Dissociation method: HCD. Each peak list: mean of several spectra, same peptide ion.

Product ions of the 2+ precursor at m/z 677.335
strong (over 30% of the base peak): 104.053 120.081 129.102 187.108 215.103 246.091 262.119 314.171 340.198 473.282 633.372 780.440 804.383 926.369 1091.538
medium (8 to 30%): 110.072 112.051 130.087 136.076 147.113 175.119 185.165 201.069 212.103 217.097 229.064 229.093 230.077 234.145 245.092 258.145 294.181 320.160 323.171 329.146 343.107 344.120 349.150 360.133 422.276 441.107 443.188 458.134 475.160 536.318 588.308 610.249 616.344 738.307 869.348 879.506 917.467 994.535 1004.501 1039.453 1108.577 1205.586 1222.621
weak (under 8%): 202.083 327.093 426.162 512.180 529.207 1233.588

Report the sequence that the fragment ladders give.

For precursor m/z 677.335 and charge 2+: neutral mass 1352.655 Da.

y ladder from the C-terminus, baseline water + proton = 19.018:
y1 147.113: +128.095 = K
y2 294.181: +147.068 = F
y3 422.276: +128.095 = K
y4 536.318: +114.042 = N
y5 633.372: +97.054 = P
y6 780.440: +147.068 = F
y7 879.506: +99.066 = V
y8 994.535: +115.029 = D
y9 1108.577: +114.042 = N
y10 1222.621: +114.044 = N
From: last y ion; to: whole peptide (MH+); difference: 131.04 = M

Reading the b ions from the N-terminus, with a proton (1.007) as the start:
b2 246.091: +245.084 = a gap that may be M + N (this step gives no order)
b3 360.133: +114.042 = N
b4 475.160: +115.027 = D

Match = MNNDVFPNKFK, mass (calc.) = 1352.655 Da.

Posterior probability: 99%
Identified fragments: {"immonium M": 104.053, "immonium F": 120.081, "y1-H2O": 129.102, "y1-NH3": 130.087, "y1": 147.113, "internal-DV-CO": 187.108, "internal-ND-CO": 202.083, "internal-PN": 212.103, "internal-DV": 215.103, "b2-NH3": 229.064, "internal-NN": 229.093, "internal-ND": 230.077, "b2": 246.091, "y2": 294.181, "internal-NDV": 329.146, "internal-PNK": 340.198, "b3-NH3": 343.107, "internal-NND": 344.120, "b3": 360.133, "y3": 422.276, "internal-NNDV": 443.188, "b4-NH3": 458.134, "b4": 475.160, "y4": 536.318, "y5-NH3": 616.344, "y5": 633.372, "y6": 780.440, "y7": 879.506, "y8": 994.535, "y9": 1108.577, "y10-NH3": 1205.586, "y10": 1222.621}